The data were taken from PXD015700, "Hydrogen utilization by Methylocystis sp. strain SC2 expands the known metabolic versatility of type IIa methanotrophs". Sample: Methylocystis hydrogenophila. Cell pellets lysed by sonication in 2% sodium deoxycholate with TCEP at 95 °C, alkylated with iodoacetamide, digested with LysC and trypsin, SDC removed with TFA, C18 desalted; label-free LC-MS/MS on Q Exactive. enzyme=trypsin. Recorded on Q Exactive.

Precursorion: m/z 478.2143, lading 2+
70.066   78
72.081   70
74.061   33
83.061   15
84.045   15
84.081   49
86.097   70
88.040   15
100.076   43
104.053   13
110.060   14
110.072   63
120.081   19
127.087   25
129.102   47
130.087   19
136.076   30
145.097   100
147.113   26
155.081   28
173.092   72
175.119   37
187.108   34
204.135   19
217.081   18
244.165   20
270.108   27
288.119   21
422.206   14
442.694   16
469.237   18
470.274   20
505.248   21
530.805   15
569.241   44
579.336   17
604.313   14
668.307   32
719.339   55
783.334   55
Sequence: ATDVM(ox)M(ox)AGK
Confidence: 0.99
Mods: oxidation on M5 and oxidation on M6; Molecular formula: C37H66N10O15S2; Theoretical neutral mass: 954.4151 Da; Precursor mass error: -1.1 ppm; Matched intensity: 61%
Fragment ions: {"147.113": "y1", "204.135": "y2", "422.206": "y4", "569.241": "y5", "668.307": "y6", "783.334": "y7", "442.694": "y8++", "173.092": "b2", "288.119": "b3", "129.102": "y1-H2O", "130.087": "y1-NH3", "187.108": "y2-NH3", "604.313": "y6-CH4SO", "719.339": "y7-CH4SO", "155.081": "b2-H2O", "270.108": "b3-H2O", "145.097": "a2", "217.081": "TD internal", "72.081": "Imm-V", "74.061": "Imm-T", "84.081": "Imm-K-NH3", "88.040": "Imm-D", "104.053": "Imm-M"}